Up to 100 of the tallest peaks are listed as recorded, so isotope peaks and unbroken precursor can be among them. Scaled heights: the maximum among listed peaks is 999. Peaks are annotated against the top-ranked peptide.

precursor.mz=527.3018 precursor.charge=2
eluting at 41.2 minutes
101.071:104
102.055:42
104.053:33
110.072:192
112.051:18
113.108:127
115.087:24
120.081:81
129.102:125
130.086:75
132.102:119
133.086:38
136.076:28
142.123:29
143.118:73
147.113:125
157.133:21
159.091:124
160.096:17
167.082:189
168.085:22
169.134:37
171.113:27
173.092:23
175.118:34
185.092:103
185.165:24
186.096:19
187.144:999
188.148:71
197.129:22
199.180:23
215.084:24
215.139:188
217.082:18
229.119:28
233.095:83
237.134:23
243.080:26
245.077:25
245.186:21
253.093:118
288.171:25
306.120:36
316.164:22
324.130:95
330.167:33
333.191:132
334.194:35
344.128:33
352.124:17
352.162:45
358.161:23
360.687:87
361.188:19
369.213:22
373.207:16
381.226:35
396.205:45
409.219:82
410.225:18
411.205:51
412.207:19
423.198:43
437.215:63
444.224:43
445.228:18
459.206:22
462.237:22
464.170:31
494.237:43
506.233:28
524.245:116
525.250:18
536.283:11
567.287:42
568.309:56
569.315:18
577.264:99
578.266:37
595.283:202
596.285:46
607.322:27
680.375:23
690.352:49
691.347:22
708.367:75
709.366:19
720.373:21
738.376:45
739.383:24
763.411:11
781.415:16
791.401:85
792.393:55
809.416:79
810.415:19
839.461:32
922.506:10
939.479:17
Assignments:
132.102,y1 +L
245.186,y2 +I
568.309,y5 +HDA
839.461,y8 +TAV
215.139,b2 +TL
738.376,b7
809.416,b8 +A
922.506,b9 +I
197.129,b2-H2O
369.213,b4-H2O
720.373,b7-H2O
360.687,b7-H2O²⁺
791.401,b8-H2O
396.205,b8-H2O²⁺
187.144,a2
324.130,internal HDA
352.162,internal VHD
409.219,internal TAVH
423.198,internal AVHD
437.215,internal HDAI
110.072,H immonium
188.148,a2 13C
361.188,b7-H2O²⁺ 13C
410.225,internal TAVH 13C
569.315,y5 13C
739.383,b7 13C
810.415,b8 13C
Best candidate: TLTAVHDAIL
Probability: 98%
Not ruled out: none found
Mods: none
Calculated monoisotopic mass: 1052.5866 Da
Precursor mass error: +2.3 ppm
Intensity explained: 42%
Bond coverage: 5 of 9
Protein match: Small ribosomal subunit protein eS7 (RPS7, P62081)
Position in protein: 121-130
Neutral mass: 1052.589 Da
Cleavage: one end was not made by the enzyme
Order taken from the database: T1-L2, T3-V5, H6-D7

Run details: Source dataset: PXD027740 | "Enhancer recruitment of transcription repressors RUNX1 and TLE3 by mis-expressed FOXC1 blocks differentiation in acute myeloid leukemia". Source species: Homo sapiens. The protease used was trypsin. Instrument: Q Exactive, HCD.